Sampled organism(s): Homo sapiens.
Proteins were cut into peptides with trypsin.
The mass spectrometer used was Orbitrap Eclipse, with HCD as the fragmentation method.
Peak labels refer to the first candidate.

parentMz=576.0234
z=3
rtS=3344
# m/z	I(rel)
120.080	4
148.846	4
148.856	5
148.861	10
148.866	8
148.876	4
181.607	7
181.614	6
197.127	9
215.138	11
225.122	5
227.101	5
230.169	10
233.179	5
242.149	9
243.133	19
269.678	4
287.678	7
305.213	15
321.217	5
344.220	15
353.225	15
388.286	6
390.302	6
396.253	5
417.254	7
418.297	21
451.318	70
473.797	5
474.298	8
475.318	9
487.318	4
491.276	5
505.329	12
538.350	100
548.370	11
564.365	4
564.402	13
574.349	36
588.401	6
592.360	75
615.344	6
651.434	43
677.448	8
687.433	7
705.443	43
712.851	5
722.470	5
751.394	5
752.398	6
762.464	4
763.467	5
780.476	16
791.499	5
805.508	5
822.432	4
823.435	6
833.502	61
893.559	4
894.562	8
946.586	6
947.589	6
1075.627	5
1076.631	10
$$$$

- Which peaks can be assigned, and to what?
  451.318 → y1 +K(tmtpro)
538.350 → y2 +S
269.678 → y2 2+
651.434 → y3 +L
780.476 → y4 +E
893.559 → y5 +L
418.297 → b1 +(tmtpro)-L
505.329 → b2 +S
592.360 → b3 +S
705.443 → b4 +L
833.502 → b5 +Q
946.586 → b6 +L
1075.627 → b7 +E
762.464 → y4-H2O
487.318 → b2-H2O
574.349 → b3-H2O
687.433 → b4-H2O
390.302 → a1
564.365 → a3
677.448 → a4
805.508 → a5
215.138 → internal-LE-CO
225.122 → internal-LE-H2O
242.149 → internal-LQ
243.133 → internal-LE
305.213 → whole tag
947.589 → b6 13C

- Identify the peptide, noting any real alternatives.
  (tmtpro)-LSSLQLELSK(tmtpro)
Certainty: 99%

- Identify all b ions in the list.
  b1, b2, b3, b4, b5, b6 and b7.

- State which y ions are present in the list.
  y1, y2, y3, y4 and y5.

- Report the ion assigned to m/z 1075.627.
  The peak at m/z 1075.627 is the ion b7, which here means the first 7 residues (LSSLQLE), charge 1+.

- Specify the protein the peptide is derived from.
  Valine--tRNA ligase, mitochondrial (VARS2, Q5ST30), residues 1031 to 1040.